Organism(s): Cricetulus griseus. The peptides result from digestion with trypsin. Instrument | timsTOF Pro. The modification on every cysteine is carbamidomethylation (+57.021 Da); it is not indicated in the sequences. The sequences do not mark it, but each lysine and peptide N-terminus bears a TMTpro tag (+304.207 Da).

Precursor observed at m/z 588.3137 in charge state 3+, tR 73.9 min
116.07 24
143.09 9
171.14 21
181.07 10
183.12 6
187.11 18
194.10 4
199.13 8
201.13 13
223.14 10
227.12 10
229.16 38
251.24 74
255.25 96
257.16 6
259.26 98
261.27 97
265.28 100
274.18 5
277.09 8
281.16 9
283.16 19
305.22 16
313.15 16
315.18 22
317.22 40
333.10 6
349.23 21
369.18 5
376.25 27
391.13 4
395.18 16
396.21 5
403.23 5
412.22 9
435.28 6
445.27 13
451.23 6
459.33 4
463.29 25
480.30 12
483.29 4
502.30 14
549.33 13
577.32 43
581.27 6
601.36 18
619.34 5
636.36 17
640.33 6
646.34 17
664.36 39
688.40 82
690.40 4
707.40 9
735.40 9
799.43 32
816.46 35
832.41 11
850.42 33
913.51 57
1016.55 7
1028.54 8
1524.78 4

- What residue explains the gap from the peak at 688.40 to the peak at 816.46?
  The match is glutamine (Q): gap 128.06, residue mass 128.06.

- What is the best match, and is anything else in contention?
  ASNSADPQSVVEVR
Conf.: firm

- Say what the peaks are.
  y2: 274.18
y3: 403.23
y4: 502.30
y5: 601.36
y6: 688.40
y7: 816.46
y8: 913.51
y9: 1028.54
y11^3: 396.21
b1: 376.25
b2: 463.29
b3: 577.32
b4: 664.36
b5: 735.40
b6: 850.42
y2-NH3: 257.16
y7-NH3: 799.43
b2-H2O: 445.27
b4-H2O: 646.34
b6-H2O: 832.41
a2: 435.28
a3: 549.33
a4: 636.36
a5: 707.40
internal-PQS: 313.15
internal-PQSV: 412.22
internal-PQSVVE: 640.33
intact tag: 305.22